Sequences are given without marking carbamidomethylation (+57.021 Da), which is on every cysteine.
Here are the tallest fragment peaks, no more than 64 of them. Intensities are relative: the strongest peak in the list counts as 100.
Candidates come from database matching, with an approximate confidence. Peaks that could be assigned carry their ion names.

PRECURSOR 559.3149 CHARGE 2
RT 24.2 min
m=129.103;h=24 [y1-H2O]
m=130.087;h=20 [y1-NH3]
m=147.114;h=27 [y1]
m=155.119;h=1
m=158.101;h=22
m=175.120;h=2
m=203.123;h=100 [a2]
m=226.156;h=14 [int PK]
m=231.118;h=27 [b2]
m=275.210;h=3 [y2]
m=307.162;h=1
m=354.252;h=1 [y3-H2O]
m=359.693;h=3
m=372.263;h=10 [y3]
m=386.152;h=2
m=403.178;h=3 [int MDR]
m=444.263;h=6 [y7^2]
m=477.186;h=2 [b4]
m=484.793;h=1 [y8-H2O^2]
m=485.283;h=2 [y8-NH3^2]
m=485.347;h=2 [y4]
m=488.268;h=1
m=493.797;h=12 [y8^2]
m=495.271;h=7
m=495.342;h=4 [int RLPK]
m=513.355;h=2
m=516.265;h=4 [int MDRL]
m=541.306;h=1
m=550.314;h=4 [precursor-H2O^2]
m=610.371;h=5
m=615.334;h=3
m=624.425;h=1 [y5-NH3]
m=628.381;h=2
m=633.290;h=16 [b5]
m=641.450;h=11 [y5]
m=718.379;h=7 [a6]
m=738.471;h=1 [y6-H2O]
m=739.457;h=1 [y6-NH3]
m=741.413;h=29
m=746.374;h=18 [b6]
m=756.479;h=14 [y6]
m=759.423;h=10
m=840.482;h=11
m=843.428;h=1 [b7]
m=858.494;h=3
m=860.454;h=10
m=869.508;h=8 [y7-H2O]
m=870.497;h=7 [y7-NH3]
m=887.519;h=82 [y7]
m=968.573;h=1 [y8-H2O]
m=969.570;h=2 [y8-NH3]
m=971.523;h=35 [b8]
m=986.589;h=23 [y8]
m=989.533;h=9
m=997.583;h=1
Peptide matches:
1. MVMDRLPKK - 0.99
Modified residues: none; Chemical formula: C48H88N14O12S2; Calculated monoisotopic mass: 1116.6148 Da; Precursor error: +0.4 ppm; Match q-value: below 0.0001; Organism: Trichoplusia ni; Precursor neutral mass: 1116.615 Da; Residues the ladder does not order: none

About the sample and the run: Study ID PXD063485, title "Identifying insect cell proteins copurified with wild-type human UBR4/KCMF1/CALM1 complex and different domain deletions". Organism of origin: Trichoplusia ni. Experimental condition: strain: High Five cells; material: purified recombinant human UBR4/KCMF1/CALM1 complex with copurified insect proteins; extract: HisTrap affinity and size-exclusion purification. Proteins were cut into peptides with trypsin. The spectra come from Orbitrap Exploris 480, and fragmentation was by HCD.